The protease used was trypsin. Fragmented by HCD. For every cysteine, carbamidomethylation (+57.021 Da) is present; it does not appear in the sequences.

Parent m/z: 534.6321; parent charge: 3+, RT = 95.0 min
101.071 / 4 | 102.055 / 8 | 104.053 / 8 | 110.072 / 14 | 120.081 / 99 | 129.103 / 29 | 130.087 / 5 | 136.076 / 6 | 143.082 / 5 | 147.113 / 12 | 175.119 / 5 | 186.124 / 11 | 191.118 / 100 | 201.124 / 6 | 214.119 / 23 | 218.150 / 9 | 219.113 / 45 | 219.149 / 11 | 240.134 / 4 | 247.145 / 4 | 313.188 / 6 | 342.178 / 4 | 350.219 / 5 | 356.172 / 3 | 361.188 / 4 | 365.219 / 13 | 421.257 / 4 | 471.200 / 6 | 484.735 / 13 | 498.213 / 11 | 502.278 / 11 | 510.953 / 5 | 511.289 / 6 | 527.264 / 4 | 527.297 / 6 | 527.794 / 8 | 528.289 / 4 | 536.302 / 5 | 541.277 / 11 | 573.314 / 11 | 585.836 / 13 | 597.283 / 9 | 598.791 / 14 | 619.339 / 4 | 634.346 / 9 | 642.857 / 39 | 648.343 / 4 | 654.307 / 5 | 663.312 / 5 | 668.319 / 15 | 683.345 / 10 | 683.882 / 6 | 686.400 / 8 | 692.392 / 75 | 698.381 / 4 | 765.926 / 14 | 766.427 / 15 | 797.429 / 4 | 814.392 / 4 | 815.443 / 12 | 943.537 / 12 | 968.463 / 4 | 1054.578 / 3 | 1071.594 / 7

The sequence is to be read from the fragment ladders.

The precursor's neutral mass is 1600.874 Da, given m/z 534.6321 and charge 3+.

Starting from water plus a proton (19.018), the y series reads from the C-terminus:
y1 147.113: +128.095 = K
y2 218.150: +71.037 = A
y3 365.219: +147.069 = F
y4 502.278: +137.059 = H
y5 573.314: +71.036 = A
y6 686.400: +113.086 = L/I
y7 815.443: +129.043 = E
y8 943.537: +128.094 = K
y9 1071.594: +128.057 = Q
Last y -> MH+ (whole peptide): 530.29 = a gap, left open

Sequence with mass gaps: <gap 530.29>QKELAHFAK. Read L as L or I.

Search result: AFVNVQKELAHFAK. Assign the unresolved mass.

530.29 = AFVNV (calculated 530.285)
Peptide mass: 1600.873 Da (calculated).

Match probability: 99%
What each peak is: 147.113 [y1]; 218.150 [y2]; 365.219 [y3]; 502.278 [y4]; 573.314 [y5]; 686.400 [y6]; 815.443 [y7]; 943.537 [y8]; 1071.594 [y9]; 536.302 [y9²⁺]; 585.836 [y10²⁺]; 642.857 [y11²⁺]; 692.392 [y12²⁺]; 765.926 [y13²⁺]; 510.953 [y13³⁺]; 219.113 [b2]; 619.339 [b11²⁺]; 129.103 [y1-H2O]; 130.087 [y1-NH3]; 201.124 [y2-NH3]; 797.429 [y7-H2O]; 1054.578 [y9-NH3]; 527.297 [y9-H2O²⁺]; 634.346 [y11-NH3²⁺]; 683.882 [y12-NH3²⁺]; 191.118 [a2]; 186.124 [internal VN-CO]; 214.119 [internal VN]; 219.149 [internal FV-CO]; 247.145 [internal FV]; 313.188 [internal VNV]; 342.178 [internal NVQ]; 356.172 [internal AHF]; 361.188 [internal FVN]; 101.071 [imm Q]; 102.055 [imm E]; 110.072 [imm H]; 120.081 [imm F]; 511.289 [y13³⁺+i]; 527.794 [y9-H2O²⁺+i]; 766.427 [y13²⁺+i]
Likely co-fragmented peptide: IVHAFDMEDLGDKAVYCR (4+), giving 175.119 [y1]; 350.219 [b3]; 421.257 [b4]; 498.213 [y3]; 597.283 [y4]; 668.319 [y5]; 814.392 [b7]; 968.463 [y8]